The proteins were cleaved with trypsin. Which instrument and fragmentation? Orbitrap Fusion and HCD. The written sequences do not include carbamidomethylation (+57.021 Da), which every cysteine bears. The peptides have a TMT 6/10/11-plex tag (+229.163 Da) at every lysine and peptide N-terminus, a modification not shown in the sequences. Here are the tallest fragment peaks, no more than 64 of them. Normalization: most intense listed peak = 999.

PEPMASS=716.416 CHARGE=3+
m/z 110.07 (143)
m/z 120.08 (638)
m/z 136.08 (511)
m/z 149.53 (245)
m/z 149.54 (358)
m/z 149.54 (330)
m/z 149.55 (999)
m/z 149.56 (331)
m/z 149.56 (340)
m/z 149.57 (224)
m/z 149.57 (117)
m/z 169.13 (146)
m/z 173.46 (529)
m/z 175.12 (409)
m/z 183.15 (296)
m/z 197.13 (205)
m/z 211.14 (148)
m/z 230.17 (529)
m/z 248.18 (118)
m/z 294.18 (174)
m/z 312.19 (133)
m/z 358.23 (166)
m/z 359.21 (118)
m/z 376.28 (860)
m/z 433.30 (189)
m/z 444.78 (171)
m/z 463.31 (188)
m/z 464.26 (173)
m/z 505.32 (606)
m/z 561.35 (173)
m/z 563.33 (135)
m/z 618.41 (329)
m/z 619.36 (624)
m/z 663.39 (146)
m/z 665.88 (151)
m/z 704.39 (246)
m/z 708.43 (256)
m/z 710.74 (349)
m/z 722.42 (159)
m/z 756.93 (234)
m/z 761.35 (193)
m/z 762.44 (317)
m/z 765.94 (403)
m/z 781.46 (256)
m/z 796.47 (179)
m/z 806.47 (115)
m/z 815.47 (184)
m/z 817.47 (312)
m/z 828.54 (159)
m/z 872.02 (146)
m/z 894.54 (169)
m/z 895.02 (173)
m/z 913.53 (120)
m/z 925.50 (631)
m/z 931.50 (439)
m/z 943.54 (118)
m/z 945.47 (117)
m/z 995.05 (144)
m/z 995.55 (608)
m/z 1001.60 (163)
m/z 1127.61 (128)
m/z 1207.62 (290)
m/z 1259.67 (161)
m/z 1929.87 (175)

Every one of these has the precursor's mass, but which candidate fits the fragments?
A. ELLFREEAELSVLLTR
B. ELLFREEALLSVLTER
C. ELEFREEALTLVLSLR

B fits best. In terms of matched b and y ions, the counts are 6 for A, 13 for B and 3 for C.

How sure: 0.98
Ion assignments:
ion	m/z
y1	175.12
y6	704.39
y7	817.47
y9	1001.60
y11	1259.67
y15^2	895.02
b1	359.21
b5^2	444.78
b9^2	665.88
b10^2	722.42
b11^2	765.94
b12^2	815.47
b13^2	872.02
y8-17	913.53
b11-18^2	756.93
b12-18^2	806.47
parent-17^3	710.74
imm F	120.08
intact tag	230.17